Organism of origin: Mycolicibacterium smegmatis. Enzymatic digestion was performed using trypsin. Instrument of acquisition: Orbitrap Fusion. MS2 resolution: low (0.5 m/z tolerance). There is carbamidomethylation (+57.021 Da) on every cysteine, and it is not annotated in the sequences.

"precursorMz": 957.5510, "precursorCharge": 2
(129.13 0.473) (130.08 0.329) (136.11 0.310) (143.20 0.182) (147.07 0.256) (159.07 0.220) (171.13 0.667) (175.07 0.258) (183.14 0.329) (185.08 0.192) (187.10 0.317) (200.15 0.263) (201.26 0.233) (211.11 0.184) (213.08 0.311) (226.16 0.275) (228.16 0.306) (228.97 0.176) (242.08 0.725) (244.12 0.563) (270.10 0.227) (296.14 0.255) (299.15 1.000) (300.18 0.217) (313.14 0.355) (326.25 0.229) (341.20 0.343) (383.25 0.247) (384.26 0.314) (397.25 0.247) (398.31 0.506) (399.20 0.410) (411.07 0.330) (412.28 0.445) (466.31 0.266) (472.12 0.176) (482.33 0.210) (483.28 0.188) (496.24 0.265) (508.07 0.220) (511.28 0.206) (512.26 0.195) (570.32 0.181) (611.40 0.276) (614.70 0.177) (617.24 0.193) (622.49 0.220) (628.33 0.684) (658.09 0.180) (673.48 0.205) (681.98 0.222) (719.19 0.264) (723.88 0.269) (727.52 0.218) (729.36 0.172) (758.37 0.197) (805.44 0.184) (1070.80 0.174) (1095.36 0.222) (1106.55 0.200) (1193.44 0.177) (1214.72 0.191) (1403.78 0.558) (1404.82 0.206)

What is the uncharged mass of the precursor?
It is 1913.087 Da, since (m/z − 1.00728) × 2 gives that value.

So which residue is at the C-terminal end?
Lysine, i.e. K.

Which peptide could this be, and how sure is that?
IGAVAVPLSTLYTPAEIAK
Reliability: almost certain
Next best: nothing close

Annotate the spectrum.
b3 242.08, y6 628.33, b2 171.13, y13 1403.78, y1-H2O 129.13, b5 412.28, y3-H2O or a4 313.14, b4 341.20, a5 384.26, immonium Y 136.11, y6-NH3 611.40, y2-H2O 200.15, y1 147.07, y13 isotope 1404.82, b6 511.28, y10 1106.55, a2 143.20, y7 729.36

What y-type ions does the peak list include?
y1, y6, y7, y10 and y13.

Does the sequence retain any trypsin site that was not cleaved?
No, none.

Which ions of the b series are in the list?
b2, b3, b4, b5 and b6.

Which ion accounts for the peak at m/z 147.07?
The signal at m/z 147.07 corresponds to y1, namely the last residue (K), charge 1+.